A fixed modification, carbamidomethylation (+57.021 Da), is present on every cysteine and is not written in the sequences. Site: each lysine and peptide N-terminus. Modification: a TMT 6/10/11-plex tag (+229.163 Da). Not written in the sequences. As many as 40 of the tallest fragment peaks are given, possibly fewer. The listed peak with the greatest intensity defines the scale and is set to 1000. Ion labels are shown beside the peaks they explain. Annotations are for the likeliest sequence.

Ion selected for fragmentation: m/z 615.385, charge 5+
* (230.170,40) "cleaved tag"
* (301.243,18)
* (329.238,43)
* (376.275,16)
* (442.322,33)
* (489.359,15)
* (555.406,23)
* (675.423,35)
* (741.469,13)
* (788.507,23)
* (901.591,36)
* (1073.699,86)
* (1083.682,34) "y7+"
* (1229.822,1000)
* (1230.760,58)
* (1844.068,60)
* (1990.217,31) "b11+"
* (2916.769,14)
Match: LEEGKYLILKDPNKQVIR (toss-up)

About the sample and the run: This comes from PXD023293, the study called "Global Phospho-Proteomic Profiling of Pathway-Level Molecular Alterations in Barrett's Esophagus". The sample originates from Homo sapiens. Recorded for this sample: material: esophageal biopsy; multiplexed: Barrett's esophagus, paired adjacent normal and non-Barrett's control biopsies. Proteolysis was carried out with trypsin. Mass spectrometer: Q Exactive HF-X. The software merged each recognised isotope cluster into one peak at charge 1.